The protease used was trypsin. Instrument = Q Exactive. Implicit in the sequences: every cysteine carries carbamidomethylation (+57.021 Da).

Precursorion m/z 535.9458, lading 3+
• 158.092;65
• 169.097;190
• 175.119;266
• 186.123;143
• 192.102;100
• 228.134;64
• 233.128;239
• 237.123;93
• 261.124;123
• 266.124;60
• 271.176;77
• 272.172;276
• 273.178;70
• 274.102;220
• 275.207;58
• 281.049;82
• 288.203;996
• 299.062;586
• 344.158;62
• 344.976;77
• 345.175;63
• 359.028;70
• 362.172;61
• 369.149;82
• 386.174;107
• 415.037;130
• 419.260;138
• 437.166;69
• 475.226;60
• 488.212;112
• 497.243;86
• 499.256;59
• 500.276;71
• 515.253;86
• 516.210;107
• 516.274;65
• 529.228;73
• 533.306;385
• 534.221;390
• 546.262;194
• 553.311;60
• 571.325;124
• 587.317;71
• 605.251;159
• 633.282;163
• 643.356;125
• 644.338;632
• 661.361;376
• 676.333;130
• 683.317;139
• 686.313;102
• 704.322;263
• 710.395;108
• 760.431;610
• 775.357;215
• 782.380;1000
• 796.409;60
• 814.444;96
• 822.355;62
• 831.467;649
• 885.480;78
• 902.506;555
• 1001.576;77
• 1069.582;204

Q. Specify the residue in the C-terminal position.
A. Lysine (K)

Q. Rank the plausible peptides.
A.
* APYTGDVAAVQNSGKK (very strong)

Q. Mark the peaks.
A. b2 = 169.10, internal-TGD = 274.10, y2 = 275.21, internal-PYT-H2O = 344.16, internal-PYT = 362.17, y4 = 419.26, internal-YTGD = 437.17, y5-NH3 = 516.27, y5 = 533.31, internal-PYTGD = 534.22, y12++ = 587.32, b6 = 605.25, y6-H2O = 643.36, y6-NH3 = 644.34, y6 = 661.36, a7 = 676.33, b7-H2O = 686.31, b7 = 704.32, y7 = 760.43, b8 = 775.36, y8-NH3 = 814.44, y8 = 831.47, y9-NH3 = 885.48, y9 = 902.51, y10 = 1001.58
Looks chimeric with: HQAFEAELHANADR, charge 3, m/z 536.92; its peaks: y1 = 175.12, b2 = 266.12, y4 = 475.23, y5 = 546.26, y6 = 683.32, y7 = 796.41